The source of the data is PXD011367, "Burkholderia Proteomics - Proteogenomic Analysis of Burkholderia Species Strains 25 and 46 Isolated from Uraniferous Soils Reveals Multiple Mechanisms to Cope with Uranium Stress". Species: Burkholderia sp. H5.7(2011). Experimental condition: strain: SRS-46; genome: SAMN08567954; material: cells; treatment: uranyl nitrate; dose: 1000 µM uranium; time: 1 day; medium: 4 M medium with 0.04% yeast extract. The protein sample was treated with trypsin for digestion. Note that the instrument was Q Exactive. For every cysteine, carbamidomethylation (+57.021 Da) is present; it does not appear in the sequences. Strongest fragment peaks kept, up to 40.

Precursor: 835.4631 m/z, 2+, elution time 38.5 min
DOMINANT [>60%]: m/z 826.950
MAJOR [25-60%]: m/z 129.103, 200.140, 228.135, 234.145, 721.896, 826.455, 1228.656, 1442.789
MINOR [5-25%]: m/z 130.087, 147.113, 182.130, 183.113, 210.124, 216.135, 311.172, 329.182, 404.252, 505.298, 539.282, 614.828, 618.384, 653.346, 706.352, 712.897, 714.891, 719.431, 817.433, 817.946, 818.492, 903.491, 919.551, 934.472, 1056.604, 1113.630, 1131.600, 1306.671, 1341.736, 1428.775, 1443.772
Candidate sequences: {"QVTIDGHTVTLTGISK": 0.99}
Formula: C72H124N20O25
Mass error: +4.2 ppm
Bond coverage: 13 of 15
Measured neutral mass: 1668.912 Da
Fragment annotation: precursor-NH3(2+) at 826.950, y(2) at 234.145, precursor-H2O(2+) at 826.455, a(2) at 200.140, y(1)-H2O at 129.103, y(12) at 1228.656, y(14)(2+) at 721.896, y(14) at 1442.789, b(2) at 228.135, y(9) at 919.551, y(11) at 1113.630, y(5) at 505.298, y(4) at 404.252, y(7) at 719.431, b(3)-H2O at 311.172, y(1) at 147.113, y(8) at 818.492, b(3) at 329.182, y(2)-H2O at 216.135, y(13) at 1341.736, y(10) at 1056.604, b(5)-H2O at 539.282, y(12)(2+) at 614.828, y(1)-NH3 at 130.087, b(2)-H2O at 210.124, b(13)-NH3 at 1306.671, y(14)-H2O(2+) at 712.897, y(6) at 618.384, b(13)-H2O(2+) at 653.346, b(9)-NH3 at 934.472